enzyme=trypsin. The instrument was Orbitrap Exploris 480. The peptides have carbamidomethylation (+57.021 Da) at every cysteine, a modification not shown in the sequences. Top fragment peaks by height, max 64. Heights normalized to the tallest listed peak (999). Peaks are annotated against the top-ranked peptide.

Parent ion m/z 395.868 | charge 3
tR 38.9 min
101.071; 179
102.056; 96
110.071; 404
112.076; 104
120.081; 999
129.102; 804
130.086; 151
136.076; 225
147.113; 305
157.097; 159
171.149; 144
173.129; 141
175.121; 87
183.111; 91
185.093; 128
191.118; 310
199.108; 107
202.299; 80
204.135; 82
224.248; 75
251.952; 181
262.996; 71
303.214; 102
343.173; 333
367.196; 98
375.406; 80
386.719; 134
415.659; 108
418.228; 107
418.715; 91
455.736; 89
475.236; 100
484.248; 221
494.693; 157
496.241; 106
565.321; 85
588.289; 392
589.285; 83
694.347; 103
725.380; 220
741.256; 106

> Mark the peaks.
y_1 at 147.113, y_2 at 204.135, y_3 at 367.196, y_4 at 496.241, y_6 at 725.380, y_8^2+ at 455.736, y_9^2+ at 484.248, y_1-18 at 129.102, y_1-17 at 130.086, y_7-17^2+ at 418.715, y_9-18^2+ at 475.236, a_2 at 191.118, imm. Q at 101.071, imm. E at 102.056, imm. F at 120.081, imm. Y at 136.076

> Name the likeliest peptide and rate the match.
AFGGQTKEYGK [secure]

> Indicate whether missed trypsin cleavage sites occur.
The missed-cleavage count is 1, with no cut after K7.

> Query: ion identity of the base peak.
m/z 120.081 represents imm. F, namely the immonium ion of phenylalanine.

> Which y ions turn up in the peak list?
y1, y2, y3, y4, y6, y8 and y9.

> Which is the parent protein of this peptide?
Succinate dehydrogenase [ubiquinone] flavoprotein subunit, mitochondrial (SDH1, Q00711), residues 163 to 173.